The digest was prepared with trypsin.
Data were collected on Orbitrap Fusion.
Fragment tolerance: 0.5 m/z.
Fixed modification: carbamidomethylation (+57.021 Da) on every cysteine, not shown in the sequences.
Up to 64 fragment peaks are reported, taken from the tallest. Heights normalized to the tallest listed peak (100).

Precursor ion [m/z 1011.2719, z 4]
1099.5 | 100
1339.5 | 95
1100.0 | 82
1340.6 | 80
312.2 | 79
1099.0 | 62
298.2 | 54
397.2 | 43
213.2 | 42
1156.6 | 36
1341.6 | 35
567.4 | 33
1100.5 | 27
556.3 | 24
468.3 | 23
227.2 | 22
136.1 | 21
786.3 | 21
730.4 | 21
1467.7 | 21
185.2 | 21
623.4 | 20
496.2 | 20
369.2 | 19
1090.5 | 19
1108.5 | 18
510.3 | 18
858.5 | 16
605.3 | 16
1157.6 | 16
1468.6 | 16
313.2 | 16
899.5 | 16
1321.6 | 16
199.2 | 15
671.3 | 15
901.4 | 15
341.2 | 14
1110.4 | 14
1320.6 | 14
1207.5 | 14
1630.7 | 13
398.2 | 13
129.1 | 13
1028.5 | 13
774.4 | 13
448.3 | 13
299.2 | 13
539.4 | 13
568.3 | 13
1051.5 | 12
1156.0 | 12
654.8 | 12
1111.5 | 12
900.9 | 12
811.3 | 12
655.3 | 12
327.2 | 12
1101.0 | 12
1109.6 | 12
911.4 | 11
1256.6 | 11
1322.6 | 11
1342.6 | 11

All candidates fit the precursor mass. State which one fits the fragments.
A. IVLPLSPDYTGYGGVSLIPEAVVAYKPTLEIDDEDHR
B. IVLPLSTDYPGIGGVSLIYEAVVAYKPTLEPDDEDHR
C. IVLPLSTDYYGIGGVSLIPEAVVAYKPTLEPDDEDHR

Answer: A, IVLPLSPDYTGYGGVSLIPEAVVAYKPTLEIDDEDHR.

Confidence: 99%
Fragment ions: [(1339.5, "y11"), (1340.6, "y11+i"), (312.2, "y2"), (1099.0, "y19^2"), (298.2, "a3"), (213.2, "b2"), (1156.6, "b11"), (556.3, "y4"), (136.1, "imm. Y"), (786.3, "y6"), (1467.7, "y12"), (185.2, "a2"), (623.4, "b6"), (1108.5, "y30^3"), (605.3, "b6-H2O"), (1157.6, "b11+i"), (1468.6, "y12+i"), (899.5, "y7"), (1321.6, "y11-H2O"), (671.3, "y5"), (1207.5, "y33^3"), (1630.7, "y13"), (1028.5, "y8"), (1156.0, "y20^2"), (900.9, "y15^2"), (1322.6, "y11-H2O+i")]